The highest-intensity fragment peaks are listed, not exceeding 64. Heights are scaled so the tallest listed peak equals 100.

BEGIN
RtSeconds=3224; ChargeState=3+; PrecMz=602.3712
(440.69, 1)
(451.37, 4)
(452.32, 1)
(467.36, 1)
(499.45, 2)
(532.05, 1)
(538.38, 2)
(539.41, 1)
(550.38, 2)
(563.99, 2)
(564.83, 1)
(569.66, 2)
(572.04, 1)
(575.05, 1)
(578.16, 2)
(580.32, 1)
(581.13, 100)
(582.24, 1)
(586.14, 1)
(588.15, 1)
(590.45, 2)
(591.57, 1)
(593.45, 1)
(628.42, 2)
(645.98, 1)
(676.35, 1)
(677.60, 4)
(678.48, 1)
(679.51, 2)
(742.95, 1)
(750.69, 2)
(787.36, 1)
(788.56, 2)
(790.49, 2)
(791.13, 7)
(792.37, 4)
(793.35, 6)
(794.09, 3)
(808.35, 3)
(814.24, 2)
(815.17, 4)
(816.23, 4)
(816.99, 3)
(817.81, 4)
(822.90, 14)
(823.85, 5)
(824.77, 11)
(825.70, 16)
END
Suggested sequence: (+304.21)-M(+15.99)K(+304.21)IEEVK(+304.21), probability 0.90
Molecular formula: C62[13C]21H144N12[15N]6O22S
Calculated mass: 1804.0950 Da
Precursor mass error: -1.8 ppm
Share of listed intensity explained: 6%
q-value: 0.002
From protein: RuvB-like 1 (RUVBL1, Q9Y265)
Protein's organism: Homo sapiens
Explained peaks: y1 = 451.37 | b3++ = 499.45 | b4++ = 563.99 | y6++ = 677.60 | y4 = 808.35

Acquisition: organism=Homo sapiens. Recorded for this sample: strain: HEK293T; material: cell lysate, soluble fraction after heating; treatment: thermal gradient 42-62 °C (PISA); fraction: 2. Peptides were produced with trypsin as the protease. The spectra come from Orbitrap Eclipse, and fragmentation was by CID. MS2 resolution: low (0.5 m/z tolerance).